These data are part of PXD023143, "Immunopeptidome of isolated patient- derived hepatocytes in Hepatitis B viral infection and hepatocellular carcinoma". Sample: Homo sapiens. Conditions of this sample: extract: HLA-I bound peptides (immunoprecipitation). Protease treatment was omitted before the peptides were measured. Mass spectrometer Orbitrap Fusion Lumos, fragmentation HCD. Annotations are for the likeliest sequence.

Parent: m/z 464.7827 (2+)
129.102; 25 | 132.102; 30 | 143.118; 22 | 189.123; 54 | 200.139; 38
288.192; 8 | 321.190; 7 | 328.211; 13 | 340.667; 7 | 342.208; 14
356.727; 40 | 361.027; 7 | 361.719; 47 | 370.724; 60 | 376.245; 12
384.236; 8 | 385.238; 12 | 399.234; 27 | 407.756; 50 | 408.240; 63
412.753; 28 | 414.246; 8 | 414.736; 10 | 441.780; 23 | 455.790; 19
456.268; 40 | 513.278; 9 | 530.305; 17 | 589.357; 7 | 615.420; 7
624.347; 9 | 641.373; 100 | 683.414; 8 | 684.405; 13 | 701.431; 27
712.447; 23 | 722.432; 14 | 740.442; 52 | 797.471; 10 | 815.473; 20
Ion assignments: y(1)+ (132.102) | y(2)+ (189.123) | y(3)+ (288.192) | y(6)+ (701.431) | b(3)+ (384.236) | b(4)+ (513.278) | b(5)+ (641.373) | b(5)++ (321.190) | b(6)+ (740.442) | b(6)++ (370.724) | b(7)+ (797.471) | b(7)++ (399.234) | y(6)-H2O+ (683.414) | y(6)-NH3+ (684.405) | b(5)-NH3+ (624.347) | b(6)-H2O+ (722.432) | b(6)-H2O++ (361.719) | a(2)+ (200.139) | a(6)+ (712.447) | p-NH3++ (456.268) | int(REK) (414.246)
Plausible peptides:
#1 NIREKVGL (confidence 98%)
Modified residues: none
Molecular formula: C40H73N13O12
Theoretical neutral mass: 927.5502 Da
Precursor mass error: +0.7 ppm
Matched intensity: 60%
Cleavages seen: 6 of 7
Protein match: D-aspartate oxidase (DDO, Q99489)
Taxon: Homo sapiens
Precursor neutral mass: 927.551 Da